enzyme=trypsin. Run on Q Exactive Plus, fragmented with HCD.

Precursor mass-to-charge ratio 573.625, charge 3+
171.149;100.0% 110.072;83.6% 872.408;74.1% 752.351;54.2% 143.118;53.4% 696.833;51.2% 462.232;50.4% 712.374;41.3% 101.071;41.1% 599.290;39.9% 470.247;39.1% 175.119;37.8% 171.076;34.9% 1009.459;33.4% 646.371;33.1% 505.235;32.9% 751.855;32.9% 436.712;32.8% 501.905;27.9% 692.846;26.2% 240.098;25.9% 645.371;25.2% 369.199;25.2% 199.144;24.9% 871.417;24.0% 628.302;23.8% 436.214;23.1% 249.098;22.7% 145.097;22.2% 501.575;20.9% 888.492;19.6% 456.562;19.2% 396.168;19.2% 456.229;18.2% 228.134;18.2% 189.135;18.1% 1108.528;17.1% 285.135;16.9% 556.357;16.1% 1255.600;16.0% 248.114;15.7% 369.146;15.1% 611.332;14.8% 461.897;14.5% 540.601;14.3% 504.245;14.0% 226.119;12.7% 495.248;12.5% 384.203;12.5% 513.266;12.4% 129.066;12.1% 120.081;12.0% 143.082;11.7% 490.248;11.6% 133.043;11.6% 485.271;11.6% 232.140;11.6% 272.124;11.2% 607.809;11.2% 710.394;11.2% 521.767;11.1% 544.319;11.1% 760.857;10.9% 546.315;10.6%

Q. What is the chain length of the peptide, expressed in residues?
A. Number of residues: 14.

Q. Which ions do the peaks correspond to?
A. 101.07 (immonium Q) | 110.07 (immonium H) | 120.08 (immonium F) | 133.04 (immonium C(cam)) | 171.15 (a2) | 175.12 (y1) | 199.14 (b2) | 228.13 (internal VQ) | 232.14 (y2) | 285.14 (internal HF) | 369.20 (y3) | 384.20 (internal HFV) | 470.25 (y4) | 495.25 (b8-H2O 2+) | 504.25 (b8 2+) | 505.24 (y8 2+) | 540.60 (y13 3+) | 599.29 (y5) | 611.33 (b5) | 628.30 (y10 2+) | 696.83 (y11 2+) | 710.39 (b6) | 712.37 (y6) | 751.86 (y12-H2O 2+) | 752.35 (y12-NH3 2+) | 760.86 (y12 2+) | 872.41 (y7) | 1009.46 (y8) | 1108.53 (y9) | 1255.60 (y10)

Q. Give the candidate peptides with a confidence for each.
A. VVQHFVHC[+57.0215]IETHGR
Conf.: 0.99